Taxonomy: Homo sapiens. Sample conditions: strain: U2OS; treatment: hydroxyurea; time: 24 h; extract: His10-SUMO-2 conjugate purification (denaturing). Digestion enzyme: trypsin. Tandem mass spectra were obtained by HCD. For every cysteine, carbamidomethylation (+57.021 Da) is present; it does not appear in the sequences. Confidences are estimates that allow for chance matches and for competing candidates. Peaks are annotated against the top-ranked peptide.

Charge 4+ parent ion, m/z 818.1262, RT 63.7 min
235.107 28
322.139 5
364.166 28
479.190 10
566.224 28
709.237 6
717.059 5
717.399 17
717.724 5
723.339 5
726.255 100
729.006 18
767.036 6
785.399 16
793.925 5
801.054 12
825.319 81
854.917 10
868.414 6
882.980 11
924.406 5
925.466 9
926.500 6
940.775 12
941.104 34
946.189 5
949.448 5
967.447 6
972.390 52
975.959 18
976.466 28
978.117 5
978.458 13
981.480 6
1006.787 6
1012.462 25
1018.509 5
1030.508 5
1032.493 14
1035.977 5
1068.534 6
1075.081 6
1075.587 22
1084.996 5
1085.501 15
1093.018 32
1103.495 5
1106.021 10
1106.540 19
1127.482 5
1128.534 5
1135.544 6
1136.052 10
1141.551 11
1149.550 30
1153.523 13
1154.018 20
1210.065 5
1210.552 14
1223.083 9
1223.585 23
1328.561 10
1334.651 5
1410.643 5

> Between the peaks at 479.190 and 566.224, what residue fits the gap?
The step is 87.034; serine (S) has residue mass 87.032 and matches it.

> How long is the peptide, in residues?
The peptide has 28 residues.

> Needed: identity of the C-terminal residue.
K, that is, lysine.

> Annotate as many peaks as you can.
235.107 b2, 322.139 b3, 364.166 y3, 479.190 y4, 566.224 y5, 726.255 y6, 729.006 b19(3+), 825.319 y7, 940.775 y24(3+), 941.104 y24(3+)+i, 972.390 y8, 1012.462 y26(3+), 1035.977 b18(2+), 1093.018 b19(2+), 1149.550 b20(2+), 1223.083 b21(2+), 1223.585 b21(2+)+i, 1328.561 y11, 1410.643 y24(2+)

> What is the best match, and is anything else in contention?
SFSQSSNLITHVRTHMDENLFVCSDCGK - 99%